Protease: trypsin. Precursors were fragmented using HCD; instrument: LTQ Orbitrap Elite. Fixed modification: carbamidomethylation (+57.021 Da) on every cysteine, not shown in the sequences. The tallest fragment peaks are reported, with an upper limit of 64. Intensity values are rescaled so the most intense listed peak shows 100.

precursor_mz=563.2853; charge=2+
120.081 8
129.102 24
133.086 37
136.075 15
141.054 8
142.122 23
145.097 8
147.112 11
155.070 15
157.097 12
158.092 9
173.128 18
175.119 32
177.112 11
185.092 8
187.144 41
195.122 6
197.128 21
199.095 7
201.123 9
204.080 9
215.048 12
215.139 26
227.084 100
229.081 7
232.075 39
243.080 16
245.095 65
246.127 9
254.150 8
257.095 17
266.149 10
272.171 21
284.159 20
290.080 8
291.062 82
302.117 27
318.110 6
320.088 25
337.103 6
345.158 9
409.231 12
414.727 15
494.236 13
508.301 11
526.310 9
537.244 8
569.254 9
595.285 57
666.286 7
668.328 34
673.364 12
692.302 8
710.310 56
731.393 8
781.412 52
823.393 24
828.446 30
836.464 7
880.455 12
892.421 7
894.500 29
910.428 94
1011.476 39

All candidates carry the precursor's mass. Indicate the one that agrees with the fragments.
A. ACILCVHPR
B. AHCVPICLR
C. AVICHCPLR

The answer is A, ACILCVHPR. How many b and y ions match? 9 for A, 1 for B and 1 for C.

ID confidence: near certain
Peak annotations: 158.092 is y1-NH3, 175.119 is y1, 204.080 is a2, 232.075 is b2, 272.171 is y2, 345.158 is b3, 409.231 is y3, 508.301 is y4, 668.328 is y5, 781.412 is y6, 894.500 is y7
Another precursor seems to contribute: ITSLDTSTMR (2+, m/z 562.78): 215.139 is b2, 494.236 is y4, 595.285 is y5, 710.310 is y6, 823.393 is y7, 910.428 is y8, 1011.476 is y9